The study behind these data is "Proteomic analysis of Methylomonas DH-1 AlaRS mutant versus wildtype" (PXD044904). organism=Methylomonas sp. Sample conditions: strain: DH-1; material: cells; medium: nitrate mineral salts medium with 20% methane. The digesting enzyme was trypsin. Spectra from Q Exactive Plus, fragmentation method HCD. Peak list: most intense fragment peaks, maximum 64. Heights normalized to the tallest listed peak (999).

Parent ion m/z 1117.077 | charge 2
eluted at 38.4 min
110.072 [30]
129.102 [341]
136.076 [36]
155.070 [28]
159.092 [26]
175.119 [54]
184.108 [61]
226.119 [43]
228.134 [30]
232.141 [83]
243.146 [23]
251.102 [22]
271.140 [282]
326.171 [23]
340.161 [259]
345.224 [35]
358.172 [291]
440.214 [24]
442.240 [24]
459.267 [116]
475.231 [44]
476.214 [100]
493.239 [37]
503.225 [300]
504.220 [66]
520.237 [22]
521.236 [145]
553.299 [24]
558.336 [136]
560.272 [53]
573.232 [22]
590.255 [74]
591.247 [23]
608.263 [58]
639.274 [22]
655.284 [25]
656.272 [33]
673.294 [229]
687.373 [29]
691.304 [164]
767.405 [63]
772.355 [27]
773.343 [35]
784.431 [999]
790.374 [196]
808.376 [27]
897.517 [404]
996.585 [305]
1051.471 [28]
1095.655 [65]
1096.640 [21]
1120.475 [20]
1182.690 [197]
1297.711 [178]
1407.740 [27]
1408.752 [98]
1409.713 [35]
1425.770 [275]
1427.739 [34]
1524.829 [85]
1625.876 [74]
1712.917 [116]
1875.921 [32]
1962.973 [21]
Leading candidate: [+57.0215]-VNSYSTVQDSVVLPEVNIGR
Certainty: 70%
Other candidates: none of these, 30%
Precursor neutral mass: 2232.139 Da
Identified fragments:
m/z 129.102: a1
m/z 136.076: imm Y
m/z 175.119: y1
m/z 228.134: internal VQ
m/z 232.141: y2
m/z 243.146: a2
m/z 251.102: internal SY
m/z 271.140: b2
m/z 326.171: internal PEV
m/z 340.161: b3-H2O
m/z 345.224: y3
m/z 358.172: b3
m/z 440.214: internal PEVN
m/z 442.240: y4-NH3
m/z 459.267: y4
m/z 493.239: a4
m/z 503.225: b4-H2O
m/z 521.236: b4
m/z 553.299: internal PEVNI
m/z 558.336: y5
m/z 590.255: b5-H2O
m/z 591.247: b5-NH3
m/z 608.263: b5
m/z 687.373: y6
m/z 691.304: b6-H2O
m/z 767.405: y7-NH3
m/z 784.431: y7
m/z 790.374: b7-H2O
m/z 808.376: b7
m/z 897.517: y8
m/z 996.585: y9
m/z 1051.471: b9
m/z 1095.655: y10
m/z 1182.690: y11
m/z 1297.711: y12
m/z 1408.752: y13-NH3
m/z 1425.770: y13
m/z 1524.829: y14
m/z 1625.876: y15
m/z 1712.917: y16